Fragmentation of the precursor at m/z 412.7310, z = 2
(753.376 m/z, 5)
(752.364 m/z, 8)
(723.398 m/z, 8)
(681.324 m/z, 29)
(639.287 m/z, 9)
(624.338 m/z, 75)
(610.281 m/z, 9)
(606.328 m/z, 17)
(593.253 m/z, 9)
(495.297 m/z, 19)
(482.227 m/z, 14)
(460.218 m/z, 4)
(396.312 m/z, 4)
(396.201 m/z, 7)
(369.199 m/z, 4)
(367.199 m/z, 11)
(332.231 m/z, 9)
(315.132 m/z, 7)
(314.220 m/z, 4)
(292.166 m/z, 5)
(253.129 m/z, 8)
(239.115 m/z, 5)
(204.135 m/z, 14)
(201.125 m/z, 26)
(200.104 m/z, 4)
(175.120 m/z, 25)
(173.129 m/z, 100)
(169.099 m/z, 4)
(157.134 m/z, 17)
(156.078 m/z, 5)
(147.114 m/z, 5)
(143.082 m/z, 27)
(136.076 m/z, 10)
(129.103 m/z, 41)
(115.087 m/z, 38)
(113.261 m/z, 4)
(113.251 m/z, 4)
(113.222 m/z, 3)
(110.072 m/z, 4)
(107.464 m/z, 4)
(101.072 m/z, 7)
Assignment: TVEYKGK - 0.99
Modified residues: none
Elemental formula: C37H61N9O12
Monoisotopic mass: 823.4440 Da
Mass error: +4.2 ppm
Matched intensity: 55%
Backbone bonds with an ion: 6 of 6
Protein match: Sulfurtransferase TusE (C3Y92_13645, A0A4P6HS79)
Neutral mass: 823.447 Da
Peptide ends: one end was not made by the enzyme
Matched peaks: 129.103 is y1-H2O; 136.076 is immonium Y; 147.114 is y1; 173.129 is a2; 201.125 is b2; 204.135 is y2; 292.166 is internal-YK; 314.220 is y3-H2O; 332.231 is y3; 495.297 is y4; 606.328 is y5-H2O; 624.338 is y5; 723.398 is y6

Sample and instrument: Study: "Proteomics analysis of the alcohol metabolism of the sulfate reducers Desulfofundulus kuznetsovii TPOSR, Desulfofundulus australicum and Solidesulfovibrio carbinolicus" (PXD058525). Sample conditions: material: cells; genotype: wild type; treatment: electron donor: methanol; dose: 20 mM; medium: sulfate basal medium with cobalt and vitamin B12; time: mid-exponential phase. The peptides come from proteins digested with trypsin. The mass spectrometer used was Orbitrap Exploris 480, with HCD as the fragmentation method.